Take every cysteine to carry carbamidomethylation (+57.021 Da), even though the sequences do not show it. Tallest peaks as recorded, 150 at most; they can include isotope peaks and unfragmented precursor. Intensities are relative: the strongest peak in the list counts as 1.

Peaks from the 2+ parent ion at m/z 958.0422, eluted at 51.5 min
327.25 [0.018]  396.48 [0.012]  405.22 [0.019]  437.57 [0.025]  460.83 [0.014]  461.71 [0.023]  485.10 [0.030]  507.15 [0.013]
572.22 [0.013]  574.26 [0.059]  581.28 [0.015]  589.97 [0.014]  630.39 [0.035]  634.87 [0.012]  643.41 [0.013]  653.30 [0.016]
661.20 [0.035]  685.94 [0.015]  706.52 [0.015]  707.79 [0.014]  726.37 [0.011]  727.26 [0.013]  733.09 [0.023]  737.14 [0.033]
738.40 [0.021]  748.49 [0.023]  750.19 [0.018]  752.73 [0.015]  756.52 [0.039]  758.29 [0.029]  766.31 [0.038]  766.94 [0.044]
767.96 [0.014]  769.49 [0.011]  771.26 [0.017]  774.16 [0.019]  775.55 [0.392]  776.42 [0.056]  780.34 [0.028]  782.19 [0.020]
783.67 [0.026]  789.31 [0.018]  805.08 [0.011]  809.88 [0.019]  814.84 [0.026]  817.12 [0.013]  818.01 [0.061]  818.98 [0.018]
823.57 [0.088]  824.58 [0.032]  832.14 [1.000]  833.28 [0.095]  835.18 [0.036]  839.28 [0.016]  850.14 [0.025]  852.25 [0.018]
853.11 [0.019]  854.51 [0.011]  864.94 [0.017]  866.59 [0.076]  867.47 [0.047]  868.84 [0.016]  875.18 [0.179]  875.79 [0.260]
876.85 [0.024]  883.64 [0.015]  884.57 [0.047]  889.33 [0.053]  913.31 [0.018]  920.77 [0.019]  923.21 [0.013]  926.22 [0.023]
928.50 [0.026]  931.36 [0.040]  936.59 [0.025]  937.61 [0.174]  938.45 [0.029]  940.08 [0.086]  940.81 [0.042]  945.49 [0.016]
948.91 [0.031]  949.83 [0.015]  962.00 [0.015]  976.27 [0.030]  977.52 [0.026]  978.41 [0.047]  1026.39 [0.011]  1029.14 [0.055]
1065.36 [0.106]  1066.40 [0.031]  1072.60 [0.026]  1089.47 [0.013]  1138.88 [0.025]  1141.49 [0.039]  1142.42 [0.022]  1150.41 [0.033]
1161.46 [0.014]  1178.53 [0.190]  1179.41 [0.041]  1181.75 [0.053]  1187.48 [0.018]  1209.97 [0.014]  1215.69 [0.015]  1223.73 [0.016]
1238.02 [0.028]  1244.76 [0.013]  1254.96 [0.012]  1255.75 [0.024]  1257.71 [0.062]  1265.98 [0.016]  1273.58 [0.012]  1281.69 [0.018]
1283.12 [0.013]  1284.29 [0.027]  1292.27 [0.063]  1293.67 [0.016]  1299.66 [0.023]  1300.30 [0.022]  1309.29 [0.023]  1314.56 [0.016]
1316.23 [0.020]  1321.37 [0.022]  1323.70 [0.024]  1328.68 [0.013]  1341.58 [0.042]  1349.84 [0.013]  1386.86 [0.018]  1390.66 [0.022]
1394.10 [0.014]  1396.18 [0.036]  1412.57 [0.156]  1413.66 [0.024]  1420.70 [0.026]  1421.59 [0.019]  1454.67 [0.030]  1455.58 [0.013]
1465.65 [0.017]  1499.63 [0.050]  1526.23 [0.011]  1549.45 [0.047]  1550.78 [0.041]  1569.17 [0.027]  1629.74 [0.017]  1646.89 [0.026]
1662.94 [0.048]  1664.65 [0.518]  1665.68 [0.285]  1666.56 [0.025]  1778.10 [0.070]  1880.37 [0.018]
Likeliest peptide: HLPLLSLYQINKEISF 99%
Cleavages seen: 11 of 15 | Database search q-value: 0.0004 | Source protein: ATP-dependent 6-phosphofructokinase (pfkA, A0A2T5ILH8) | Residues: 305-320 | Species: Trichococcus patagoniensis | Observed mass: 1914.070 Da | Order taken from the database: H1-L2, P3-L4, N11-K12, E13-I14
Peak assignments:
b5: 574.26
b6: 661.20
y6: 737.14
b13(2+) or y13-H2O(2+): 775.55
b14(2+): 832.14
y7: 850.14
b15(2+): 875.79
b8: 937.61
b8 iso1: 938.45
precursor-H2O(2+): 948.91
y8: 978.41
b9: 1065.36
b9 iso1: 1066.40
y9: 1141.49
y9 iso1: 1142.42
b10: 1178.53
b10 iso1: 1179.41
y11-H2O: 1323.70
y11: 1341.58
b12: 1420.70
b12 iso1: 1421.59
y12: 1454.67
y12 iso1: 1455.58
y13-NH3: 1550.78
y14-H2O: 1646.89
b14: 1662.94
y14: 1664.65
y14 iso1: 1665.68

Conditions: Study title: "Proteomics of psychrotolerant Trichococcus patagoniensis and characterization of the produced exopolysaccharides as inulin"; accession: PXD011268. The material is from Trichococcus patagoniensis. Experimental condition: strain: DSM 18806T; material: cells; treatment: growth at 30 °C; extract: French press lysate, in-gel tryptic digest; fraction: gel slice c. Protease used: trypsin. Fragment spectra were generated by CID and measured on LTQ Orbitrap. Low-resolution MS/MS; allow 0.5 m/z on fragment masses.